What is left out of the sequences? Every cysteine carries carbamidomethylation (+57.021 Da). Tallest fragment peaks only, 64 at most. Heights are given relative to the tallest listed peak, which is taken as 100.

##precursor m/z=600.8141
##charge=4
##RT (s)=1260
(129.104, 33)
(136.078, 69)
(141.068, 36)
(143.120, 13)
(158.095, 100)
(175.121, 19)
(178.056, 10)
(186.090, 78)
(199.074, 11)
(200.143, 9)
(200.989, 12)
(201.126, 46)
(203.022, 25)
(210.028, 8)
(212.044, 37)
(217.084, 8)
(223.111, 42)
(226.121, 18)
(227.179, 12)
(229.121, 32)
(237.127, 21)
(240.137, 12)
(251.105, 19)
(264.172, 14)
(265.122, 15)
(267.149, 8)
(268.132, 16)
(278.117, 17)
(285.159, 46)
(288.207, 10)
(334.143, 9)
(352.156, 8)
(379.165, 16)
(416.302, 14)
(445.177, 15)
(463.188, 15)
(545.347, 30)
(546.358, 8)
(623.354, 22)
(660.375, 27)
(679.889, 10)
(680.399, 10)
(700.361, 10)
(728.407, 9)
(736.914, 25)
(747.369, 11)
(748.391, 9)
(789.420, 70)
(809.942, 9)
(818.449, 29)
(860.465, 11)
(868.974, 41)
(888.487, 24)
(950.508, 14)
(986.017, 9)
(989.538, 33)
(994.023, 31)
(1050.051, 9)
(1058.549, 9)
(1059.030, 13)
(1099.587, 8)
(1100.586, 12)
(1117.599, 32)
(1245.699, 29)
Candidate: NAVESYTYNIKQTVEDEKLR
Assignment confidence: high, 90%
PTMs: none
Monoisotopic mass: 2399.1969 Da
Explained intensity: 77%
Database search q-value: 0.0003
Measured neutral mass: 2399.227 Da
Order not shown by the fragments: N1-A2
Assignments: 136.078 is imm Y; 158.095 is a2; 175.121 is y1; 186.090 is b2; 199.074 is internal ES-H2O; 200.143 is y3-NH3++; 201.126 is internal TV; 217.084 is internal ES; 223.111 is internal SY-CO; 229.121 is internal VE; 237.127 is internal YT-CO; 251.105 is internal SY; 264.172 is y4-H2O++; 265.122 is internal YT; 267.149 is b3-H2O; 268.132 is b3-NH3; 278.117 is internal YN; 285.159 is b3; 288.207 is y2; 334.143 is internal SYT-H2O; 352.156 is internal SYT; 379.165 is internal TYN; 416.302 is y3; 545.347 is y4; 623.354 is y10++; 660.375 is y5; 679.889 is y11++; 728.407 is y12-NH3++; 736.914 is y12++; 789.420 is y6; 809.942 is y13-NH3++; 818.449 is y13++; 860.465 is y14-NH3++; 868.974 is y14++; 888.487 is y7; 950.508 is y15++; 989.538 is y8; 994.023 is y16++; 1058.549 is y17++; 1099.587 is y9-H2O; 1117.599 is y9; 1245.699 is y10

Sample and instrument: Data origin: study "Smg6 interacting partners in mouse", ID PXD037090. Biological source: Mus musculus. The sample: material: testis lysate; treatment: immunoprecipitation with anti-SMG7. Protein digestion was performed with trypsin. The spectra come from LTQ Orbitrap Elite, and fragmentation was by HCD.